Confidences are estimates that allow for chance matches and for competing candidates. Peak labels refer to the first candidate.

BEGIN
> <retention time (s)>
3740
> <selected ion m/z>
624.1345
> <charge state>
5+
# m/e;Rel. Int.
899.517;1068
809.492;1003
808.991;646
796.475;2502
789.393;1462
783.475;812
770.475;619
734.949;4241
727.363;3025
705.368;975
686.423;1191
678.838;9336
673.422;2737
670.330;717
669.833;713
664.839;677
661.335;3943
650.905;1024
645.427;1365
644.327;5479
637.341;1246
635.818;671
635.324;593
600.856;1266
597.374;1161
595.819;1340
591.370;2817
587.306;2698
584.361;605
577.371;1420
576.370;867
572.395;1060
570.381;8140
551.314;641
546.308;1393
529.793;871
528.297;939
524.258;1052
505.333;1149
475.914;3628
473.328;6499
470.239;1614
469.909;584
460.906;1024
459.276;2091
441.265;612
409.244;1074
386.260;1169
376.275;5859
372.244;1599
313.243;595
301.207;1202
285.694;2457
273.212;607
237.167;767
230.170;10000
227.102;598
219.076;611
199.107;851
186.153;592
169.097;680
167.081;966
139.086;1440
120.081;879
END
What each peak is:
- 376.275: y1
- 473.328: y2
- 237.167: y2++
- 570.381: y3
- 285.694: y3++
- 796.475: y5
- 577.371: y6++
- 650.905: y7++
- 686.423: y8++
- 734.949: y9++
- 783.475: y10++
- 301.207: b1
- 372.244: b2
- 459.276: b3
- 546.308: b4
- 661.335: b5
- 789.393: b6
- 529.793: b8++
- 587.306: b9++
- 644.327: b10++
- 441.265: b3-H2O
- 528.297: b4-H2O
- 635.324: b10-H2O++
- 635.818: b10-NH3++
- 678.838: b11-H3PO4++
- 727.363: b12-H3PO4++
- 273.212: a1
- 169.097: internal PA
- 199.107: internal PE-CO
- 227.102: internal PE
- 505.333: internal FK[+229.1629]
- 576.370: internal AFK[+229.1629]
- 584.361: internal K[+229.1629]PE
- 673.422: internal PAFK[+229.1629]
- 770.475: internal PPAFK[+229.1629]
- 899.517: internal PAFK[+229.1629]PE
- 120.081: Imm-F
- 230.170: cleaved tag
Putative peptide: [+229.1629]-AASSDQLRDNS[+79.9663]PPPAFK[+229.1629]PEPPK[+229.1629] - high, 99%
Modified residues: a TMT 6/10/11-plex tag on the N-terminus, phosphorylation on S11, a TMT 6/10/11-plex tag on K17 and a TMT 6/10/11-plex tag on K22 | Calculated monoisotopic mass: 3115.6312 Da | Share of listed intensity explained: 75% | Backbone bonds with an ion: 18 of 21 | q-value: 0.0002 | Protein match: Tight junction protein 2 (TJP2, Q9UDY2) | Taxon: Homo sapiens | Order taken from the database: L7-R8, S11-P12, P18-E19

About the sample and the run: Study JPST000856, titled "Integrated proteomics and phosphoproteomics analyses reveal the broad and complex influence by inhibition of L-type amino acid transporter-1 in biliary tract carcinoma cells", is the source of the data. The sample was obtained from Homo sapiens. Sample conditions: strain: HuCCT1; material: biliary tract cancer cells; extract: IMAC phosphopeptide enrichment. The enzyme used for digestion was trypsin. Mass spectrometer used: Q Exactive.